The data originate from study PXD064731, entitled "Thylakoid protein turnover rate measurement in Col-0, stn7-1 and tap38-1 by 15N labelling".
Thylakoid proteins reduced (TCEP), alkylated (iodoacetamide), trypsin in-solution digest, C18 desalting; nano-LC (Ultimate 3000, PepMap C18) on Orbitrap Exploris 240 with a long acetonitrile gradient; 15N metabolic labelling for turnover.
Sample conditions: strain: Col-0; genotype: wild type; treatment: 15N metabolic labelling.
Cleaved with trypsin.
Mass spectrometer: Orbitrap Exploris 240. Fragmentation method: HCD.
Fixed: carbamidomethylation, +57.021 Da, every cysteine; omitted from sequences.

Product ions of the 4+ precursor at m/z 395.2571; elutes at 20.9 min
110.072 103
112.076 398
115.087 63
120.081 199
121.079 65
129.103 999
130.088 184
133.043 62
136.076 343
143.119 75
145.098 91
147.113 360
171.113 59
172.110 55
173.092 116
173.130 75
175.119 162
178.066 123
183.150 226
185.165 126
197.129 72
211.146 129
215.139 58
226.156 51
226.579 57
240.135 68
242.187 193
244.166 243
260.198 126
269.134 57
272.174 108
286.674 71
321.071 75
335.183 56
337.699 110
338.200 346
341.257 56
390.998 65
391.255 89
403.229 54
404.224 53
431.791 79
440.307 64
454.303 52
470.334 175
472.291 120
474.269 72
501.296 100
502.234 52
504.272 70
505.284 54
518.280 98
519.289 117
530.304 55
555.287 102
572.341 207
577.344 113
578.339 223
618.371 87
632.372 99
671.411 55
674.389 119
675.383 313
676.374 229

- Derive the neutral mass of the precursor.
  Multiplying (m/z − 1.00728) by 4 gives a neutral mass of 1576.999 Da.

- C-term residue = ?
  Lysine [K].

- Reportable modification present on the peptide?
  No, none to report.

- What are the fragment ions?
  147.11 = y1 +K; 244.17 = y2 +P; 572.34 = y5 +AEK; 286.67 = y5²⁺; 671.41 = y6 +V; 341.26 = b3 +KVI; 454.30 = b8²⁺; 129.10 = y1-H2O; 130.09 = y1-NH3; 226.16 = y2-H2O; 211.15 = b2-NH3; 391.00 = precursor-NH3⁴⁺

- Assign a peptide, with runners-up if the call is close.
  * KVIKPELVVAEKPK, 99%